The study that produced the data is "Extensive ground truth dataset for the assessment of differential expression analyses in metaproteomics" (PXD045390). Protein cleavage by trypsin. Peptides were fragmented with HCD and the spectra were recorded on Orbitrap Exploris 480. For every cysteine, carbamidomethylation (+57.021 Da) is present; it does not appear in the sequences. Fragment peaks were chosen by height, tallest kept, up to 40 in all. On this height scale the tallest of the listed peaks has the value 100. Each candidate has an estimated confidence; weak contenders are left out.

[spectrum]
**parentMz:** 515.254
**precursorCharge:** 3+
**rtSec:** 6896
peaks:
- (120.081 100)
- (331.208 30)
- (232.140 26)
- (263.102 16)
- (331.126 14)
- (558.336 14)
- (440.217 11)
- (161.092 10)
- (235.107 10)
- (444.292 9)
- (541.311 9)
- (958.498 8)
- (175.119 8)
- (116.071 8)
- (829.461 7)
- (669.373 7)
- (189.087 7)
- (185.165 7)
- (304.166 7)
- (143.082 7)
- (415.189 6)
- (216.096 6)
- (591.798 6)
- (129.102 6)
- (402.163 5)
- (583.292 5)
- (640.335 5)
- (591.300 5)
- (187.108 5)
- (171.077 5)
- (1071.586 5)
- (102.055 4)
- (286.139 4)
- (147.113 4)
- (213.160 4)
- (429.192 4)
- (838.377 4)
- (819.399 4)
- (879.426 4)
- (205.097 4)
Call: FDVGFVPAENLVGR with an aluminium ion in place of three protons (+23.958 Da) (unlocalised)
P(correct): 0.90
Measured neutral mass: 1542.740 Da
Assignments: 120.081 [F immonium] | 175.119 [y_1] | 185.165 [internal LV-28] | 205.097 [internal GF] | 213.160 [internal LV] | 232.140 [y_2] | 235.107 [a_2] | 263.102 [b_2] | 304.166 [internal VGF] | 331.208 [y_3] | 440.217 [y_8(2+)] | 444.292 [y_4] | 541.311 [y_5-17] | 558.336 [y_5] | 591.798 [y_11(2+)] | 879.426 [y_8]